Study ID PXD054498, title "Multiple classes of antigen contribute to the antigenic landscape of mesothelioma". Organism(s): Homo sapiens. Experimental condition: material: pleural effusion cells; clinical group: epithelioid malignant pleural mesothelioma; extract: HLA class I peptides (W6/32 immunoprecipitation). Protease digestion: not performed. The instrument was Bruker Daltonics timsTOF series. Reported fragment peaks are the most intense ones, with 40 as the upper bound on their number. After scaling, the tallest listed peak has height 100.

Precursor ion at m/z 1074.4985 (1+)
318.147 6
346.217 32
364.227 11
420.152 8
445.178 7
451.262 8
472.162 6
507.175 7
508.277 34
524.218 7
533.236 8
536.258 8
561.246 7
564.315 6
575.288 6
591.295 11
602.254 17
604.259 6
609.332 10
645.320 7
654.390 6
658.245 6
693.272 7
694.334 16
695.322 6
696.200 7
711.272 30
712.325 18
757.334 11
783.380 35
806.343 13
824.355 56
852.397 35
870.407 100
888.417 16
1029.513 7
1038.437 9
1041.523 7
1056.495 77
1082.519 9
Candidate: HIISGTCASW
Est. probability: 0.99
Elemental formula: C47H71N13O14S; Calculated mass: 1073.4964 Da; Precursor mass error: -4.8 ppm; Matched intensity: 62%; Organism: Homo sapiens; Precursor neutral mass: 1073.491 Da; Stretches of unproven order: H1-I2, C7-A8
Fragment annotation:
318.147 6 n/a
346.217 32 n/a
364.227 11 b3
420.152 8 n/a
445.178 7 n/a
451.262 8 b4
472.162 6 n/a
507.175 7 n/a
508.277 34 b5
524.218 7 n/a
533.236 8 n/a
536.258 8 n/a
561.246 7 n/a
564.315 6 n/a
575.288 6 n/a
591.295 11 n/a
602.254 17 n/a
604.259 6 n/a
609.332 10 b6
645.320 7 n/a
654.390 6 n/a
658.245 6 n/a
693.272 7 n/a
694.334 16 b7-H2O
695.322 6 n/a
696.200 7 n/a
711.272 30 y7
712.325 18 n/a
757.334 11 n/a
783.380 35 b8
806.343 13 y8-H2O
824.355 56 y8
852.397 35 b9-H2O
870.407 100 b9
888.417 16 n/a
1029.513 7 n/a
1038.437 9 n/a
1041.523 7 n/a
1056.495 77 prec-H2O
1082.519 9 n/a